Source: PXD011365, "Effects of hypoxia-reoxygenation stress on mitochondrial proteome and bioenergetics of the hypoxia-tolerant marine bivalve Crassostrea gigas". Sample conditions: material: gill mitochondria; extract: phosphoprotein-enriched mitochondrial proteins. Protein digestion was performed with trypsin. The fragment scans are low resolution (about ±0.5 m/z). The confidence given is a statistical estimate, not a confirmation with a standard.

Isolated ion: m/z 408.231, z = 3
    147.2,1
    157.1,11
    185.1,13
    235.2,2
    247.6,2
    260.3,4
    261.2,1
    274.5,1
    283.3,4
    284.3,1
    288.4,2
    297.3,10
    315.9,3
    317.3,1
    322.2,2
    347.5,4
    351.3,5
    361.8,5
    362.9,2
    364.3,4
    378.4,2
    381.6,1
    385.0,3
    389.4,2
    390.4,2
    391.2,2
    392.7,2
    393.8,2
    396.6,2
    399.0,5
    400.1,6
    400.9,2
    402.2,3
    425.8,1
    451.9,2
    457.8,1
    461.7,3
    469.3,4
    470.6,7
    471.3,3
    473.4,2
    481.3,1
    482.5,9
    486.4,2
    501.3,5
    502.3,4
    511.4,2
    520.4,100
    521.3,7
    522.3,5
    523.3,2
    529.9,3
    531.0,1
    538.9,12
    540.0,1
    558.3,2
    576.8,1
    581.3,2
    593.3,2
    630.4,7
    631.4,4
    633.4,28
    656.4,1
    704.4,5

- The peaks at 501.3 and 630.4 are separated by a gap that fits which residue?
  Gap 129.1: glutamate (E), residue mass 129.0.

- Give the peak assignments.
  260.3 y2+, 501.3 y4+, 630.4 y5+, 315.9 y5++, 351.3 y6++, 593.3 b6+, 297.3 b6++, 361.8 b7++, 482.5 b9++, 538.9 b10++, 631.4 y5+ isotope

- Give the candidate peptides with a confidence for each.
  GHLDVAEQLLK
How sure: 0.99

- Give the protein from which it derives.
  Ankyrin repeat domain-containing protein 29 (A0A8W8JIX9), residues 219 to 229; the same sequence is also encoded elsewhere (other genes: 1).